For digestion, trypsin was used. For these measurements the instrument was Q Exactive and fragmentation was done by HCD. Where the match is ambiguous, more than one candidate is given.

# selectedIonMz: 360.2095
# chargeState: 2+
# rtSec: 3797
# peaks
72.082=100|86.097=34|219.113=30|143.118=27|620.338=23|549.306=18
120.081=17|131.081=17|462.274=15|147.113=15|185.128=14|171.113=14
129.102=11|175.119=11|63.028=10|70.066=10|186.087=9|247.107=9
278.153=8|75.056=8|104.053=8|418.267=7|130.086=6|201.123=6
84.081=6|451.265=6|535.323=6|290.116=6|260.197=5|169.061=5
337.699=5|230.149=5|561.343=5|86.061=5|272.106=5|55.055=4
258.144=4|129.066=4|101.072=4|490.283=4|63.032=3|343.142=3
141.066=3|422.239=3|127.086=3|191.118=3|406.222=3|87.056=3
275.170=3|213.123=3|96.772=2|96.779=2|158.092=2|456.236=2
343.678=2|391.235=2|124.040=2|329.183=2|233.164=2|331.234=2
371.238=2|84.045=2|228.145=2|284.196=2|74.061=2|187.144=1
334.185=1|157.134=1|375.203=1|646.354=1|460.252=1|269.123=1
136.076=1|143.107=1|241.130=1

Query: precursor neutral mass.
From (m/z − 1.00728) × 2 we get 718.404 Da.

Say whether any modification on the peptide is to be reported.
No, none.

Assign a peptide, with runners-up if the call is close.
VAMSAIK (prob. 0.99)

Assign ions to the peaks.
  72.082 imm. V
  86.097 imm. L/I
  143.118 a2
  620.338 y6
  549.306 y5
  147.113 y1
  185.128 internal AI
  171.113 b2
  129.102 y1-H2O
  104.053 imm. M
  418.267 y4
  130.086 y1-NH3
  201.123 y4-NH3(2+)
  84.081 imm. K-NH3
  290.116 internal AMS
  260.197 y2
  272.106 internal AMS-H2O
  331.234 y3
  157.134 internal AI-CO

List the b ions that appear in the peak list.
b2.

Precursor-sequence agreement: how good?
The calculated value is m/z 360.2096, and the resulting error is -0.4 ppm.